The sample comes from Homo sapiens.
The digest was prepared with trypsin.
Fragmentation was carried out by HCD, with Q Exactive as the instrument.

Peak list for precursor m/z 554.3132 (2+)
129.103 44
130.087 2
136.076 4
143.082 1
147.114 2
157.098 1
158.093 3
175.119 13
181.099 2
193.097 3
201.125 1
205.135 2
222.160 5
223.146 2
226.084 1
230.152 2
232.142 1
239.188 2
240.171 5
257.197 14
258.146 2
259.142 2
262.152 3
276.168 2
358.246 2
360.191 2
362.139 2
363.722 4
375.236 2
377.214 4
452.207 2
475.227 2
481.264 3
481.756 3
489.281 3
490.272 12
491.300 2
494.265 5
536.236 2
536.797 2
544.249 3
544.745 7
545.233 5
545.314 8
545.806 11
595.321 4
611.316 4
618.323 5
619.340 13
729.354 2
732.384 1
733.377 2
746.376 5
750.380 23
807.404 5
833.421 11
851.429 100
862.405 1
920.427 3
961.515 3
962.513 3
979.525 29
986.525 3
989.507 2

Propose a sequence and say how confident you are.
KKTMELTTR
Match probability: 99%
Competing matches: none

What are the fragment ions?
158.093 (y1-NH3) | 175.119 (y1) | 230.152 (int(KT)) | 239.188 (b2-H2O) | 240.171 (b2-NH3) | 257.197 (b2) | 259.142 (y2-NH3) | 276.168 (y2) | 358.246 (b3) | 360.191 (y3-NH3) | 362.139 (int(TME)) | 377.214 (y3) | 481.264 (y8-H2O++) | 481.756 (y8-NH3++) | 489.281 (b4) | 490.272 (y8++) | 545.314 (precursor-H2O++) | 545.806 (precursor-NH3++) | 618.323 (b5) | 619.340 (y5) | 750.380 (y6) | 833.421 (y7-H2O) | 851.429 (y7) | 961.515 (y8-H2O) | 962.513 (y8-H2O isotope) | 979.525 (y8)

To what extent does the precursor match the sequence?
The calculated m/z equals 554.3132; accordingly, the error equals +0.1 ppm.

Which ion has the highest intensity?
The ion observed at m/z 851.429 is y7. It represents the last 7 residues (TMELTTR), charge 1+.